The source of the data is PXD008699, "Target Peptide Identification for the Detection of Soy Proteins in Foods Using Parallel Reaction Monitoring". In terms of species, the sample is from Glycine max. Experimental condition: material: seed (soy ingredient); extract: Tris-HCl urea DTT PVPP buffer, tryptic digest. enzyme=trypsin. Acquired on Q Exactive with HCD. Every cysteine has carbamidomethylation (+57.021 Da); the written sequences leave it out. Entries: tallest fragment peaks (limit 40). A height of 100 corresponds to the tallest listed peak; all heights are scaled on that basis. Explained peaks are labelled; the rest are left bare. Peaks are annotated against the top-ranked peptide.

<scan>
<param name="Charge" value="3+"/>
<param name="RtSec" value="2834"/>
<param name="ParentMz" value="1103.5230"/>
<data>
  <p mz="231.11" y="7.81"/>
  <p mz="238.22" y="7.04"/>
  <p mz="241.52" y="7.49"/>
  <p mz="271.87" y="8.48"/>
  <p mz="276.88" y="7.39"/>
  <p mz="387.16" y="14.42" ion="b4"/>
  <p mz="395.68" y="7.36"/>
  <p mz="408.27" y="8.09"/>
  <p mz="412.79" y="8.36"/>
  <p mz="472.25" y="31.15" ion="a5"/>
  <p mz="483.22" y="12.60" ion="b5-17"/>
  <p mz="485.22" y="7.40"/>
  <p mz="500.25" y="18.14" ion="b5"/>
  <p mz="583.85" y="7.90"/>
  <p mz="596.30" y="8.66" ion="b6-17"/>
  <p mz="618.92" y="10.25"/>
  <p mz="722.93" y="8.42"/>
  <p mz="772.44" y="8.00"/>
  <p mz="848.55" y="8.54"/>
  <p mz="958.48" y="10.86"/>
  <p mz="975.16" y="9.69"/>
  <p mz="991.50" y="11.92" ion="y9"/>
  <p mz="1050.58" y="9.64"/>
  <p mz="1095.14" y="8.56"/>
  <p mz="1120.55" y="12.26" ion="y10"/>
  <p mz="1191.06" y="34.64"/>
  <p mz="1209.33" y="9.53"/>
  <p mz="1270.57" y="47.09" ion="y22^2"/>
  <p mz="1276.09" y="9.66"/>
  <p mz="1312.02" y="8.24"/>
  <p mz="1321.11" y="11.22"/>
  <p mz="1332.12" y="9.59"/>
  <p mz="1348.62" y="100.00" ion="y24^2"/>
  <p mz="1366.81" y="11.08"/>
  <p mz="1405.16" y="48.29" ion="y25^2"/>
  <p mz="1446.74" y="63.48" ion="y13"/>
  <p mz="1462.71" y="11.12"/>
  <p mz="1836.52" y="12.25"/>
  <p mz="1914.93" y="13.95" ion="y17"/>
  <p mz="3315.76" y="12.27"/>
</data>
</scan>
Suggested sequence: NTGNLLGVCGMNYFASYPTKEESETLVSAR
Certainty: very likely
Chemical formula: C142H222N38O49S2; Monoisotopic mass: 3307.5489 Da; Precursor mass error: -0.5 ppm; Matched intensity: 58%; Backbone bonds with an ion: 8 of 29; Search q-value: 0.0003; Precursor neutral mass: 3307.547 Da